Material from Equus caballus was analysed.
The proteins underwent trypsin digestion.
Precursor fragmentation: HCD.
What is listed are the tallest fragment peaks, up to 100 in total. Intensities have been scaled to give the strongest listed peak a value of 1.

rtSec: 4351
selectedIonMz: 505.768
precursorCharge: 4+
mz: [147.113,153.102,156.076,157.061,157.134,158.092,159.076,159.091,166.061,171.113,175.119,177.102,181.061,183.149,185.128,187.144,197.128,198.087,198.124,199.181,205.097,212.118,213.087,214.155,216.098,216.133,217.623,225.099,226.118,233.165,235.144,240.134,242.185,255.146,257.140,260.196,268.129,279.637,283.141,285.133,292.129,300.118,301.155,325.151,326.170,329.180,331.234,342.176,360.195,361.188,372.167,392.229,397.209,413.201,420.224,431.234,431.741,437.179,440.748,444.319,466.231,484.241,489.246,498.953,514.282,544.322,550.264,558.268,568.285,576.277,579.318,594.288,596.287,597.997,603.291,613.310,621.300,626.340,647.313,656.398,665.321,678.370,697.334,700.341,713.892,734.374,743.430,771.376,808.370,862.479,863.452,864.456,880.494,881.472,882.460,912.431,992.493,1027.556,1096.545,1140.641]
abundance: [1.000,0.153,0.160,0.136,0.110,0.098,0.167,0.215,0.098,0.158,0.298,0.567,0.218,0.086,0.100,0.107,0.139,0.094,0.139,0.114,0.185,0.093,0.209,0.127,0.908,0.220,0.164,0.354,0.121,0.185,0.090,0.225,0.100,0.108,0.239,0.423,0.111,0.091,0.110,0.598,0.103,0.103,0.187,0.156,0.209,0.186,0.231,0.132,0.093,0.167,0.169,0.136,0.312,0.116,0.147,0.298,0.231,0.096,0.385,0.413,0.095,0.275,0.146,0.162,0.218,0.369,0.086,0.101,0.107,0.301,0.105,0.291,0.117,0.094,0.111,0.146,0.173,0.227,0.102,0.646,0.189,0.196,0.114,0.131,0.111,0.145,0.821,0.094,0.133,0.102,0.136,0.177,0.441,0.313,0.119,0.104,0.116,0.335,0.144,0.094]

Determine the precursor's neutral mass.
It is 2019.043 Da, since (m/z − 1.00728) × 4 gives that value.

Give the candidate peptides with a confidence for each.
SKGFSSASQIFHSPDLAIK
Match probability: 99%

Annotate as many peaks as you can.
* 147.113 = y1
* 198.124 = b2-H2O
* 216.133 = b2
* 242.185 = y2-H2O
* 255.146 = b3-H2O
* 260.196 = y2
* 292.129 = GFS internal
* 300.118 = SPD internal
* 326.170 = PDL internal
* 329.180 = SQI internal
* 331.234 = y3
* 372.167 = FHS internal
* 392.229 = a4
* 397.209 = PDLA internal
* 413.201 = SPDL internal
* 420.224 = b4
* 431.741 = y8-H2O++
* 437.179 = HSPD internal
* 440.748 = y8++
* 444.319 = y4
* 489.246 = b5-H2O
* 514.282 = y9++
* 576.277 = b6-H2O
* 594.288 = b6
* 626.340 = y11-NH3++
* 647.313 = b7-H2O
* 656.398 = y6
* 665.321 = b7
* 678.370 = y12++
* 713.892 = y13++
* 743.430 = y7
* 862.479 = y8-H2O
* 880.494 = y8
* 1027.556 = y9
* 1140.641 = y10